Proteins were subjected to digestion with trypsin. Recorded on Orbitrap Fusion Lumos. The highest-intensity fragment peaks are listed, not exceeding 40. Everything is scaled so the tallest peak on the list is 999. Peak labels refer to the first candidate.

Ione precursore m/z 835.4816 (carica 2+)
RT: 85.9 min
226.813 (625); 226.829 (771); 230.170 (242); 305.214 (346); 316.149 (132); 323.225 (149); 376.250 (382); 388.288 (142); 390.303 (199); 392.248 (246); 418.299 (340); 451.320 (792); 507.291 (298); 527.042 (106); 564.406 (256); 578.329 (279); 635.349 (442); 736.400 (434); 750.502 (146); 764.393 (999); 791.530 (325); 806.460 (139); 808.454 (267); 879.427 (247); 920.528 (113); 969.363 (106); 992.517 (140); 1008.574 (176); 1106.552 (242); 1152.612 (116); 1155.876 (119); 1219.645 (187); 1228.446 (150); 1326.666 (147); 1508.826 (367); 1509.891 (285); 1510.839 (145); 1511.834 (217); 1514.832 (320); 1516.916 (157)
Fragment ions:
451.32	y1 +K[TMTpro]
564.41	y2 +I
791.53	y4 +LN
392.25	b1 +[TMTpro]-S
578.33	b2 +W
764.39	b3 +W
879.43	b4 +D
992.52	b5 +L
1106.55	b6 +N
1219.65	b7 +I
736.40	a3
305.21	whole tag
Peptide: [TMTpro]-SWWDLNIK[TMTpro]
Assignment confidence: high
Modified residues: a TMTpro tag on the N-terminus and a TMTpro tag on K8
Chemical formula: C67[13C]14H122N14[15N]4O19
Theoretical neutral mass: 1668.9485 Da
Mass error: +0.1 ppm
Cleavages seen: 7 of 7
Precursor neutral mass: 1668.949 Da
Order not fixed by the main ion series: none